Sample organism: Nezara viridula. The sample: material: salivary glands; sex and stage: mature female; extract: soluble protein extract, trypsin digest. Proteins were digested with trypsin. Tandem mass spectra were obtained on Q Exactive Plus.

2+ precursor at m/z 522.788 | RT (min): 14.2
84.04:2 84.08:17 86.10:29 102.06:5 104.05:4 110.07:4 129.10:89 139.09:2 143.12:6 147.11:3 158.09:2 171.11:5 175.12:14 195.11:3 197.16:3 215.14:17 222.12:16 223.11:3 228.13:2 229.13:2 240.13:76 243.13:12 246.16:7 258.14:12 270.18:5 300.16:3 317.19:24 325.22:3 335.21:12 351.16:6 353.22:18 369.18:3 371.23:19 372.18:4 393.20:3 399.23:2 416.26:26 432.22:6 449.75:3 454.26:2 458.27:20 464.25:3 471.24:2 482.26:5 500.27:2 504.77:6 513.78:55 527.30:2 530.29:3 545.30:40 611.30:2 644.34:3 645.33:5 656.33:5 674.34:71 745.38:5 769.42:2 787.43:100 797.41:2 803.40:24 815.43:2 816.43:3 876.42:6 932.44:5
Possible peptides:
1) EKLEEVAAR (prob. 0.99)
Modified residues: none | Explained intensity: 72% | Backbone bonds with an ion: 8 of 8 | Species: Nezara viridula | Measured neutral mass: 1043.561 Da
Fragment assignments: y1 175.12, y2 246.16, y3 317.19, y4 416.26, y5 545.30, y6 674.34, y7 787.43, y8^2+ 458.27, b2 258.14, b3 371.23, b4 500.27, y1-NH3 158.09, y2-NH3 229.13, y5-H2O 527.30, y6-H2O 656.33, y7-H2O 769.42, y8-NH3^2+ 449.75, b2-H2O 240.13, b3-H2O 353.22, b4-H2O 482.26, b5-H2O 611.30, a1 102.06, prec-H2O^2+ 513.78, internal-VA-CO 143.12, internal-VA 171.11, internal-LE-CO 215.14, internal-LE 243.13, internal-LEE 372.18, internal-LEEV 471.24, Imm-E-H2O 84.04, Imm-K-NH3 84.08, Imm-L/I 86.10